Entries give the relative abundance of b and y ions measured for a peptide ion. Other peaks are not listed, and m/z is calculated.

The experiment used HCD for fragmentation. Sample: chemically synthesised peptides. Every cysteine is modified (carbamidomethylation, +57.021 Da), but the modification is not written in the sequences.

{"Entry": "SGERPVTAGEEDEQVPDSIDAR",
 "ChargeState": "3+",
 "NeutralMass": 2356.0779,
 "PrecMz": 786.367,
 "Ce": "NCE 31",
 "peaks": [[175.1190, 407, "y1"], [181.0951, 19, "y3++"], [246.1561, 346, "y2"], [264.1323, 54, "b5++"], [274.1034, 105, "b3"], [387.1931, 81, "y7++"], [428.2196, 34, "b9++"], [492.7409, 162, "b10++"], [557.2622, 102, "b11++"], [561.2991, 193, "y5"], [614.7756, 44, "b12++"], [626.3256, 164, "b6"], [676.3260, 115, "y6"], [743.3262, 448, "b14++"], [773.3788, 1000, "y7"], [792.8605, 86, "b15++"], [798.4105, 284, "b8"], [841.3868, 17, "b16++"], [855.4319, 83, "b9"], [872.4472, 144, "y8"], [964.4476, 38, "y18++"], [984.4745, 139, "b10"], [1113.5171, 208, "b11"], [1135.5302, 94, "y21++"], [1228.5441, 48, "b12"], [1357.5867, 21, "b13"], [1485.6453, 52, "b14"], [1584.7136, 11, "b15"]]}

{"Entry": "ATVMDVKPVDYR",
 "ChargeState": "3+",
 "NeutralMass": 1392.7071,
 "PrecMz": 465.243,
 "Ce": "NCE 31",
 "peaks": [[173.0921, 294, "b2"], [175.1190, 544, "y1"], [272.1605, 211, "b3"], [325.1689, 119, "y5++"], [338.1823, 955, "y2"], [389.2163, 73, "y6++"], [438.7505, 74, "y7++"], [453.2092, 18, "y3"], [496.2640, 85, "y8++"], [552.2776, 59, "y4"], [561.7842, 314, "y9++"], [611.3184, 250, "y10++"], [649.3304, 1000, "y5"], [661.8423, 36, "y11++"], [777.4254, 183, "y6"], [876.4938, 54, "y7"], [991.5208, 118, "y8"], [1122.5612, 44, "y9"]]}

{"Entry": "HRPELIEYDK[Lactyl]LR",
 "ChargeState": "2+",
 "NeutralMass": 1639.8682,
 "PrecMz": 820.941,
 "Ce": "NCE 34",
 "peaks": [[175.1190, 249, "y1"], [288.2030, 31, "y2"], [294.1673, 374, "b2"], [438.2403, 13, "b7++"], [488.3191, 388, "y3"], [520.2626, 53, "b4"], [577.2855, 24, "b9++"], [633.3467, 24, "b5"], [674.3614, 17, "y10++"], [677.3435, 52, "b10++"], [746.4308, 33, "b6"], [752.4119, 67, "y11++"], [766.4094, 92, "y5"], [875.4734, 102, "b7"], [895.4520, 39, "y6"], [1008.5360, 52, "y7"], [1121.6201, 99, "y8"], [1153.5636, 373, "b9"], [1250.6627, 19, "y9"], [1347.7155, 1000, "y10"], [1353.6797, 53, "b10"], [1466.7638, 50, "b11"]]}

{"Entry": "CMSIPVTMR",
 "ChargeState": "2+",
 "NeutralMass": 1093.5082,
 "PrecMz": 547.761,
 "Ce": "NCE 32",
 "peaks": [[175.1190, 643, "y1"], [292.0784, 200, "b2"], [302.1678, 71, "y5++"], [306.1594, 43, "y2"], [379.1104, 314, "b3"], [407.2071, 37, "y3"], [492.1945, 32, "b4"], [589.2473, 10, "b5"], [603.3283, 1000, "y5"], [716.4124, 85, "y6"], [789.3633, 13, "b7"], [803.4444, 669, "y7"], [920.4039, 18, "b8"], [934.4849, 48, "y8"]]}

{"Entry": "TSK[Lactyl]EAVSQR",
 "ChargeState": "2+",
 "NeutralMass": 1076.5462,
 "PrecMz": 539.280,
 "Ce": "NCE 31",
 "peaks": [[175.1190, 779, "y1"], [189.0870, 541, "b2"], [295.1450, 5, "b5++"], [303.1775, 58, "y2"], [345.1825, 42, "y6++"], [388.1953, 88, "b7++"], [389.2031, 216, "b3"], [390.2096, 578, "y3"], [445.2405, 413, "y7++"], [488.7565, 83, "y8++"], [489.2780, 409, "y4"], [518.2457, 85, "b4"], [560.3151, 820, "y5"], [589.2828, 40, "b5"], [688.3512, 27, "b6"], [689.3577, 1000, "y6"], [775.3832, 11, "b7"], [889.4738, 447, "y7"], [903.4418, 9, "b8"], [976.5058, 74, "y8"]]}

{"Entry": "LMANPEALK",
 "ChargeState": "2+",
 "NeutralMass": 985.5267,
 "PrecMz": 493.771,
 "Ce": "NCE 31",
 "peaks": [[147.1128, 383, "y1"], [245.1318, 517, "b2"], [260.1969, 58, "y2"], [279.1683, 20, "y5++"], [316.1689, 105, "b3"], [331.2340, 106, "y3"], [336.1898, 26, "y6++"], [430.2119, 10, "b4"], [437.2286, 62, "y8++"], [460.2766, 3, "y4"], [527.2646, 95, "b5"], [557.3293, 420, "y5"], [671.3723, 272, "y6"], [742.4094, 1000, "y7"], [840.4284, 37, "b8"], [873.4499, 367, "y8"]]}

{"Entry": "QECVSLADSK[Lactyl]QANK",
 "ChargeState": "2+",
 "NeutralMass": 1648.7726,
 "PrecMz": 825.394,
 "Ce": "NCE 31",
 "peaks": [[147.1128, 321, "y1"], [258.1085, 499, "b2"], [261.1557, 222, "y2"], [332.1928, 264, "y3"], [460.2514, 253, "y4"], [523.7775, 23, "y9++"], [567.2935, 22, "y10++"], [604.2396, 7, "b5"], [660.3675, 118, "y5"], [747.3995, 357, "y6"], [862.4265, 428, "y7"], [933.4636, 698, "y8"], [1046.5476, 380, "y9"], [1133.5797, 1000, "y10"], [1232.6481, 189, "y11"]]}

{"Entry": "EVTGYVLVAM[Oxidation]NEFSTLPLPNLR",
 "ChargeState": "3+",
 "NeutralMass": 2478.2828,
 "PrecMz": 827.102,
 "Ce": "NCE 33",
 "peaks": [[175.1190, 877, "y1"], [229.1183, 235, "b2"], [288.2030, 136, "y2"], [330.1660, 257, "b3"], [387.1874, 1000, "b4"], [550.2507, 361, "b5"], [649.3192, 426, "b6"], [762.4033, 483, "b7"]]}

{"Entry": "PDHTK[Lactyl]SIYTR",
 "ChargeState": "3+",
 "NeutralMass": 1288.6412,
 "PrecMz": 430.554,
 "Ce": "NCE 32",
 "peaks": [[175.1190, 254, "y1"], [175.5766, 2, "b3++"], [213.0870, 21, "b2"], [220.1186, 66, "y3++"], [226.1004, 17, "b4++"], [276.1666, 246, "y2"], [276.6606, 24, "y4++"], [326.1585, 130, "b5++"], [350.1459, 83, "b3"], [369.6745, 137, "b6++"], [420.2347, 14, "y6++"], [426.2165, 13, "b7++"], [439.2299, 1000, "y3"], [451.1936, 117, "b4"], [470.7585, 26, "y7++"], [539.2880, 22, "y8++"], [552.3140, 246, "y4"], [596.8015, 60, "y9++"], [639.3461, 573, "y5"], [651.3097, 70, "b5"], [738.3417, 181, "b6"], [839.4622, 54, "y6"], [851.4258, 25, "b7"], [940.5098, 34, "y7"]]}

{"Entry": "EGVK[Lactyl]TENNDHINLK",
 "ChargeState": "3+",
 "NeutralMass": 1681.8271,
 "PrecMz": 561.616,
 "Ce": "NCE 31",
 "peaks": [[147.1128, 409, "y1"], [187.0713, 330, "b2"], [244.1656, 18, "y4++"], [260.1969, 233, "y2"], [286.1397, 56, "b3"], [294.1554, 6, "b5++"], [312.6950, 86, "y5++"], [370.2085, 18, "y6++"], [374.2398, 331, "y3"], [427.2299, 42, "y7++"], [484.2514, 246, "y8++"], [486.2558, 28, "b4"], [487.3239, 192, "y4"], [548.7727, 322, "y9++"], [599.2966, 1000, "y10++"], [624.3828, 171, "y5"], [699.3546, 443, "y11++"], [716.3461, 6, "b6"], [739.4097, 79, "y6"], [748.8888, 23, "y12++"], [777.3995, 24, "y13++"], [830.3890, 2, "b7"], [853.4526, 118, "y7"], [967.4955, 179, "y8"], [1059.4589, 1, "b9"], [1096.5382, 105, "y9"], [1196.5178, 3, "b10"], [1197.5858, 70, "y10"], [1397.7019, 6, "y11"]]}

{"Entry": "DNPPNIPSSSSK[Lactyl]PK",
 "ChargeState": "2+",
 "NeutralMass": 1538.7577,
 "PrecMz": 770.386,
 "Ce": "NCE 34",
 "peaks": [[147.1128, 287, "y1"], [230.0771, 276, "b2"], [244.1656, 388, "y2"], [327.1299, 36, "b3"], [444.2816, 36, "y3"], [607.3248, 84, "y11++"], [651.3097, 66, "b6"], [655.8512, 1000, "y12++"], [705.3777, 72, "y6"], [792.4098, 47, "y7"], [889.4625, 949, "y8"], [1002.5466, 87, "y9"], [1116.5895, 64, "y10"], [1213.6423, 270, "y11"], [1310.6951, 145, "y12"]]}

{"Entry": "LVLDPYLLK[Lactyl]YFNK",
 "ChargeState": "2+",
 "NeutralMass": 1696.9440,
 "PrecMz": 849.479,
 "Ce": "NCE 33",
 "peaks": [[147.1128, 107, "y1"], [213.1598, 1000, "b2"], [261.1557, 160, "y2"], [326.2438, 72, "b3"], [408.2242, 179, "y3"], [441.2708, 107, "b4"], [571.2875, 379, "y4"], [629.3475, 203, "y9++"], [701.3868, 24, "b6"], [771.4036, 408, "y5"], [814.4709, 24, "b7"], [884.4876, 405, "y6"], [997.5717, 366, "y7"], [1160.6350, 172, "y8"], [1257.6877, 855, "y9"], [1372.7147, 223, "y10"], [1485.7988, 177, "y11"]]}